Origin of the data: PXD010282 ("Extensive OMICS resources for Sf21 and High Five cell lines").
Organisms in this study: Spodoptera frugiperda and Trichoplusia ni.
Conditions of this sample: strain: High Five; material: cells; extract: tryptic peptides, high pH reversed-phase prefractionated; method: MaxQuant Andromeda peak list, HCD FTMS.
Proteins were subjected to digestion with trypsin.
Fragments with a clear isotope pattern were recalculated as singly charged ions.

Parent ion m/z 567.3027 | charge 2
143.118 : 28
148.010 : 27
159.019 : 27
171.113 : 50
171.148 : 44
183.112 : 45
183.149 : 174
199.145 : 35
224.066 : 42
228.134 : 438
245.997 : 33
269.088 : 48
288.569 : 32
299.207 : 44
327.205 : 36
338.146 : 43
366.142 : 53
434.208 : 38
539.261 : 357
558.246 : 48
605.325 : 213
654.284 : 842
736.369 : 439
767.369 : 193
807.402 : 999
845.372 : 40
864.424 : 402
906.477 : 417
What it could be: {"AGVVAMTQSAAK": 0.90}
Modifications: none
Precursor mass error: -0.2 ppm
Cleavages seen: 4 of 11
Organism: Trichoplusia ni
Residues whose order the peaks leave open: A1-V3, T7-K12
Ion assignments: y8 at 807.40; y7 at 736.37; b3 at 228.13; y9 at 906.48; y6 at 605.33; int VA at 171.11; a4 at 299.21; int VV-CO at 171.15; b4 at 327.21; int VV at 199.15; int VA-CO at 143.12